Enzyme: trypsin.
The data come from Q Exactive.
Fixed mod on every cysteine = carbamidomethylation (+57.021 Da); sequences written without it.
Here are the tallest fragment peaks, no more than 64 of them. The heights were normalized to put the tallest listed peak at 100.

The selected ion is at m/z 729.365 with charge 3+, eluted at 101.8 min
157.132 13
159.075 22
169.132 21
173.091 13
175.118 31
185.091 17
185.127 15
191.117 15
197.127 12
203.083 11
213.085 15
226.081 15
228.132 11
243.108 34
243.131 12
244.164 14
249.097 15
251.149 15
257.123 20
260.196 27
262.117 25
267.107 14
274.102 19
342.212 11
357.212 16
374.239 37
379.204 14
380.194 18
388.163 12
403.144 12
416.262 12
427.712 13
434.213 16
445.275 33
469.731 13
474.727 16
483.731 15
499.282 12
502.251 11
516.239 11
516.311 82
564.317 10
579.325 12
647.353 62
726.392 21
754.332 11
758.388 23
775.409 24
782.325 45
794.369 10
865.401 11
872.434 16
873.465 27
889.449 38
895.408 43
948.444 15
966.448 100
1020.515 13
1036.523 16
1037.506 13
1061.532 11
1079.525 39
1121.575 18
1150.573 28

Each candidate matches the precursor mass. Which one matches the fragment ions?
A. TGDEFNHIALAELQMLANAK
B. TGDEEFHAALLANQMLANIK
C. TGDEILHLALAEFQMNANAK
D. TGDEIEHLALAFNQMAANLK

It is D, TGDEIEHLALAFNQMAANLK.

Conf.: 99%
Peak annotations:
157.13	int LA-CO
159.08	b2
185.13	int LA
203.08	int MA
228.13	int NL
243.11	int NQ
243.13	int EI
249.10	int EH-H2O
251.15	int HL
257.12	int AAN
260.20	y2
262.12	int FN
267.11	int EH
274.10	b3
357.21	y3-NH3
374.24	y3
380.19	int IEH
388.16	int MAAN
403.14	b4
445.28	y4
474.73	b9-H2O^2+
483.73	b9^2+
499.28	y5-NH3
516.31	y5
647.35	y6
754.33	a7
758.39	y7-NH3
775.41	y7
782.33	b7
872.43	y8-NH3
889.45	y8
895.41	b8
948.44	b9-H2O
966.45	b9
1036.52	y9
1061.53	b10-H2O
1079.53	b10
1150.57	b11